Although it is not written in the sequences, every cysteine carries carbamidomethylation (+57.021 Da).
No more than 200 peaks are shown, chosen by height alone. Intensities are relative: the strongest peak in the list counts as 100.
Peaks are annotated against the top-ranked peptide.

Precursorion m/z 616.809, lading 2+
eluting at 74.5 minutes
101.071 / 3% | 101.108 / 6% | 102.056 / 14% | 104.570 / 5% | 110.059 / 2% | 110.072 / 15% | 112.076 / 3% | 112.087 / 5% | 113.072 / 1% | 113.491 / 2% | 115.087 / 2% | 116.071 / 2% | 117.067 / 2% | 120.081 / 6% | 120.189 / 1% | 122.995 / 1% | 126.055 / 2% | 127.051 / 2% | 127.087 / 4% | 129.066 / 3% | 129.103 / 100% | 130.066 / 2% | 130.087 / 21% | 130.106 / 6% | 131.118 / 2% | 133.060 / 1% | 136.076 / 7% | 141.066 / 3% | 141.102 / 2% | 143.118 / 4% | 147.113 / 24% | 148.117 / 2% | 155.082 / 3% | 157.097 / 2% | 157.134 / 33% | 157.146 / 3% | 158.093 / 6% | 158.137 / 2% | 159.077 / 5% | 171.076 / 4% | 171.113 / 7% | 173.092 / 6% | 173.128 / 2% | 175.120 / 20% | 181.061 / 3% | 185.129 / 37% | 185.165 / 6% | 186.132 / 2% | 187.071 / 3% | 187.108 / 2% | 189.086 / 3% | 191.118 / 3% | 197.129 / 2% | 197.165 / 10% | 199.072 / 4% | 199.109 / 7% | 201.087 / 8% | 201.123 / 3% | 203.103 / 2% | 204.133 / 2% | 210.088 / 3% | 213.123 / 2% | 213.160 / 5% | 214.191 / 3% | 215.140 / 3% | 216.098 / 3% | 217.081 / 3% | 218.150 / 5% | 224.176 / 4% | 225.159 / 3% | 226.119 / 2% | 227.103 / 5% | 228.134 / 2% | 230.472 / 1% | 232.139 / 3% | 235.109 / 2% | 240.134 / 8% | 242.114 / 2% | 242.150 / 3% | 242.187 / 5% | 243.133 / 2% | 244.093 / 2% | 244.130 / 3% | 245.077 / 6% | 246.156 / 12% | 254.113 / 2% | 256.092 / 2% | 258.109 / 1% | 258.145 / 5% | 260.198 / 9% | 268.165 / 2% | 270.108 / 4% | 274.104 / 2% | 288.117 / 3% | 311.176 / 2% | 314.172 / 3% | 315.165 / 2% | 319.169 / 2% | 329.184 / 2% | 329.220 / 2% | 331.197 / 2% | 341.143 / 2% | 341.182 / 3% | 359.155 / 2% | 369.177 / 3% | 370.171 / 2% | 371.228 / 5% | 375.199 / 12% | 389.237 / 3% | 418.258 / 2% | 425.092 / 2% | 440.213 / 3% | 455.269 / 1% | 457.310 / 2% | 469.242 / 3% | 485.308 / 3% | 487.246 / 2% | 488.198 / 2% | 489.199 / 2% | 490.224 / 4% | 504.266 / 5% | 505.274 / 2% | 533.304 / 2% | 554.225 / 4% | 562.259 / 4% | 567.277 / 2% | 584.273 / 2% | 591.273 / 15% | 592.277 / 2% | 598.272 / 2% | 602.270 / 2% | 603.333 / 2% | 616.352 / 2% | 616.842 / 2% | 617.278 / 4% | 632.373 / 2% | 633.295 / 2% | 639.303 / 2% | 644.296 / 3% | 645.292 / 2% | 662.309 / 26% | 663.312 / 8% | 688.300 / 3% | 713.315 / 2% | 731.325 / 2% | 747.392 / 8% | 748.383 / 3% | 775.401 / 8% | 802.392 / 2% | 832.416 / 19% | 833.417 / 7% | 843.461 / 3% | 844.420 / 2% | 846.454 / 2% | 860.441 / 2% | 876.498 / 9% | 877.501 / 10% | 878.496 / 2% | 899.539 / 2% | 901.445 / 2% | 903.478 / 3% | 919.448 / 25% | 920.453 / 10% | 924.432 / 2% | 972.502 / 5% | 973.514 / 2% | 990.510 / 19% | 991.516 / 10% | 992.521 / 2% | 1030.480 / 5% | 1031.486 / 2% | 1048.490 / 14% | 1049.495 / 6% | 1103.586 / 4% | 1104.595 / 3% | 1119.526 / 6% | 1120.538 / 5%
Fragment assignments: 175.12: y(1)+ | 246.16: y(2)+ | 375.20: y(3)+ | 490.22: y(4)+ | 591.27: y(5)+ | 662.31: y(6)+ | 775.40: y(7)+ | 832.42: y(8)+ | 919.45: y(9)+ | 1048.49: y(10)+ | 1119.53: y(11)+ | 185.13: b(2)+ | 314.17: b(3)+ | 158.09: y(1)-NH3+ | 644.30: y(6)-H2O+ | 901.45: y(9)-H2O+ | 1030.48: y(10)-H2O+ | 440.21: b(5)-H2O+ | 157.13: a(2)+ | 240.13: SGL-H2O internal | 242.15: GLA internal | 256.09: ESG-H2O internal | 258.15: SGL internal | 270.11: AES-H2O internal | 274.10: ESG internal | 288.12: AES internal | 329.18: SGLA internal | 102.06: E immonium | 112.09: R-NH3 immonium | 158.14: a(2)+ 13C | 186.13: b(2)+ 13C | 592.28: y(5)+ 13C | 663.31: y(6)+ 13C | 833.42: y(8)+ 13C | 920.45: y(9)+ 13C | 1031.49: y(10)-H2O+ 13C | 1049.50: y(10)+ 13C | 1120.54: y(11)+ 13C
Sequences that fit:
- LAESGLATDEAR, 0.99
Mods: none
Molecular formula: C50H85N15O21
Matched intensity: 36%
Cleavages seen: 11 of 11
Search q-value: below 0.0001
Stretches of unproven order: none
Further peaks fit a co-eluting peptide: KISGVGSVDEIK [z=2] - 147.11: y(1)+ | 242.19: b(2)+ | 260.20: y(2)+ | 329.22: b(3)+ | 389.24: y(3)+ | 485.31: b(5)+ | 504.27: y(4)+ | 603.33: y(5)+ | 747.39: y(7)+ | 843.46: b(9)+ | 846.45: y(8)+ | 903.48: y(9)+ | 972.50: b(10)+ | 990.51: y(10)+

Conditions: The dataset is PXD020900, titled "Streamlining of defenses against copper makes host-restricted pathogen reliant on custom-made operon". The sample comes from Bordetella bronchiseptica. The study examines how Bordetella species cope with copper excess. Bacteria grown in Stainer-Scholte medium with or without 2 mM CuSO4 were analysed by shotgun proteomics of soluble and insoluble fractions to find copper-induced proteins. Recorded for this sample: material: cells; medium: Stainer-Scholte medium. Protease for the digest: trypsin. MS/MS acquired on Q Exactive.